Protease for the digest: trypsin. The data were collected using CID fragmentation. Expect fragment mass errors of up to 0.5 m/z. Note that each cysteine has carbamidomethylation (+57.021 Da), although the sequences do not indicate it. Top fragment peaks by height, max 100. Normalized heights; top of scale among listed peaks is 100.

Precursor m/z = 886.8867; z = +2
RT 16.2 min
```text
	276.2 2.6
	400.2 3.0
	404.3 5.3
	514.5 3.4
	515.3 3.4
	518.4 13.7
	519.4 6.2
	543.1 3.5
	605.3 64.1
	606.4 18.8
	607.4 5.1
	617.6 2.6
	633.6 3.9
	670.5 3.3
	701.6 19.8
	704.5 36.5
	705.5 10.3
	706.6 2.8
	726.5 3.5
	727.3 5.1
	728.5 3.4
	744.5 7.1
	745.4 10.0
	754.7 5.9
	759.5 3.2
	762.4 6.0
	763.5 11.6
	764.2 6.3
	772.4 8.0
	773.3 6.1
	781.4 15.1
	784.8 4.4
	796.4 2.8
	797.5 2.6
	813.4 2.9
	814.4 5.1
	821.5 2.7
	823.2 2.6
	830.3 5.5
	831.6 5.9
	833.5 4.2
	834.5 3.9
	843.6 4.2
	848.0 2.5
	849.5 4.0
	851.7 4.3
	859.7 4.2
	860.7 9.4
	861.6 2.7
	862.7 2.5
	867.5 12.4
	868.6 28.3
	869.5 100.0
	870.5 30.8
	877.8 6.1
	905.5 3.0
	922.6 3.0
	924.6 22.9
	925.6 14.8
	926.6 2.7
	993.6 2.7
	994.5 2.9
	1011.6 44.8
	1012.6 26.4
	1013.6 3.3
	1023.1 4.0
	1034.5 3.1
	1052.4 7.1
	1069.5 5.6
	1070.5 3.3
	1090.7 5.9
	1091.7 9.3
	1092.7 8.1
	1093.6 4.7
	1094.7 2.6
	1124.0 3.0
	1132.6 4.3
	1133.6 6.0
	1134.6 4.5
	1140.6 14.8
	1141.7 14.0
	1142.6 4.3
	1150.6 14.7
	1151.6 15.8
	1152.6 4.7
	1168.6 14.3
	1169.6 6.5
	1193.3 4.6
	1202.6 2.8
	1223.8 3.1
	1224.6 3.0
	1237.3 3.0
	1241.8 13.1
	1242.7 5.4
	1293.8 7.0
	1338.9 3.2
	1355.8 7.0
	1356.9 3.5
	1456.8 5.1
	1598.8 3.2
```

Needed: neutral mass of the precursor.
The m/z less the proton mass (1.00728), all multiplied by 2, is 1771.759 Da.

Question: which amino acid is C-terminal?
That is arginine (R).

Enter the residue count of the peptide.
Peptide length = 16 residues.

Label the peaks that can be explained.
276.2 → y2
400.2 → b4-H2O
404.3 → y3
515.3 → b5-NH3
518.4 → y4
519.4 → y4 iso1
605.3 → y5
606.4 → y5 iso1
704.5 → y6
705.5 → y6 iso1
744.5 → b7-H2O
745.4 → b7-NH3
762.4 → b7
763.5 → y14-H2O 2+
772.4 → y14 2+
867.5 → y7
924.6 → y8
925.6 → y8 iso1
993.6 → y9-H2O
1011.6 → y9
1012.6 → y9 iso1
1052.4 → b10-NH3
1069.5 → b10
1070.5 → b10 iso1
1140.6 → y10
1150.6 → b11-H2O
1151.6 → b11-NH3
1152.6 → b11-NH3 iso1
1168.6 → b11
1169.6 → b11 iso1
1241.8 → y11
1242.7 → y11 iso1
1355.8 → y12
1356.9 → y12 iso1
1456.8 → y13
1598.8 → b15

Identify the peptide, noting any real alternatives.
1. NDSTNTESGYVSNQTR: secure, 99%

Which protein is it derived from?
Membrane protein NfeD1b (nfeD1, P54465), residues 365 to 380.

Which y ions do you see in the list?
y2, y3, y4, y5, y6, y7, y8, y9, y10, y11, y12, y13 and y14.

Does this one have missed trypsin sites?
None were missed.

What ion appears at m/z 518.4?
m/z 518.4 is due to y4, that is, the last 4 residues (NQTR), charge 1+.